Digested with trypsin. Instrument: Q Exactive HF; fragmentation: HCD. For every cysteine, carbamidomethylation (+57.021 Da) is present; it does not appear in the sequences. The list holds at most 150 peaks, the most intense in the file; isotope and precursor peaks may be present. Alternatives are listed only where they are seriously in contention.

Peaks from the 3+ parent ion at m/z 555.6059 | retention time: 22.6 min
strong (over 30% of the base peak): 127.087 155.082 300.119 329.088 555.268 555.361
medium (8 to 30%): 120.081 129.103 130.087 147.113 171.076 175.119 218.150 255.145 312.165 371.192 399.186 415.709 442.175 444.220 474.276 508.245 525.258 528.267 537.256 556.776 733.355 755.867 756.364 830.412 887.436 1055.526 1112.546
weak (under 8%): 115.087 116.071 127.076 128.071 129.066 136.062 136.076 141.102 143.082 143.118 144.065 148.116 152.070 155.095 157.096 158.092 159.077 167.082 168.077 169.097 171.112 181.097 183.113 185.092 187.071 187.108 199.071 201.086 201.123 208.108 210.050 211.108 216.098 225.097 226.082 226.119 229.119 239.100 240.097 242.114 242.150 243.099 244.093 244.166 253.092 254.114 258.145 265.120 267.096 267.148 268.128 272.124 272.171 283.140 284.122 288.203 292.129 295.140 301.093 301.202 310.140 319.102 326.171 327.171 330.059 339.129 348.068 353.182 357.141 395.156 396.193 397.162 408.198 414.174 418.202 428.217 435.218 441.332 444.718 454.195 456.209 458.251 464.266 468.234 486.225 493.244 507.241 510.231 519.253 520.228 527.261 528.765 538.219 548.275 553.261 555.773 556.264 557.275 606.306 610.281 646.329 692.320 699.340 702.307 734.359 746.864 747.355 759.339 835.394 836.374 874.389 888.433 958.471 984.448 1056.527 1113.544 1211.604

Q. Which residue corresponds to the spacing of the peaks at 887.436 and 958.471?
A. The two peaks differ by 71.035; this matches alanine (A), residue mass 71.037.

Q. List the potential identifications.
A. {"GPP(+15.99)GEVGPAGPSGDNGRK": "90%"}

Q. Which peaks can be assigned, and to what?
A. 127.087 a2, 129.103 y1-H2O, 130.087 y1-NH3, 147.113 y1, 148.116 y1 isotope, 155.082 b2, 226.119 int(GPA), 242.114 int(GPS), 268.128 b3, 283.140 int(GPAG), 300.119 int(P(+15.99)GE), 357.141 int(PSGD), 399.186 int(P(+15.99)GEV), 415.709 y8²⁺, 435.218 y9-H2O²⁺, 444.220 y9²⁺, 444.718 y9²⁺ isotope, 454.195 b5, 456.209 int(P(+15.99)GEVG), 474.276 y4, 519.253 y11-H2O²⁺, 528.267 y11²⁺, 528.765 y11²⁺ isotope, 553.261 b6, 606.306 y13²⁺, 610.281 b7, 646.329 y6, 699.340 y15²⁺, 733.355 y7, 734.359 y7 isotope, 746.864 y16-H2O²⁺, 747.355 y16-NH3²⁺, 755.867 y16²⁺, 756.364 y16²⁺ isotope, 830.412 y8, 835.394 b10, 887.436 y9, 888.433 y9 isotope, 958.471 y10, 1055.526 y11, 1056.527 y11 isotope, 1112.546 y12, 1113.544 y12 isotope, 1211.604 y13

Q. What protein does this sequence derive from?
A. Nematode cuticle collagen N-terminal domain-containing protein (col-140, Q19813, Caenorhabditis elegans), residues 154 to 171.

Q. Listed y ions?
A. y1, y4, y6, y7, y8, y9, y10, y11, y12, y13, y15 and y16.

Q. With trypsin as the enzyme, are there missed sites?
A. Count: 1. Location: after R17.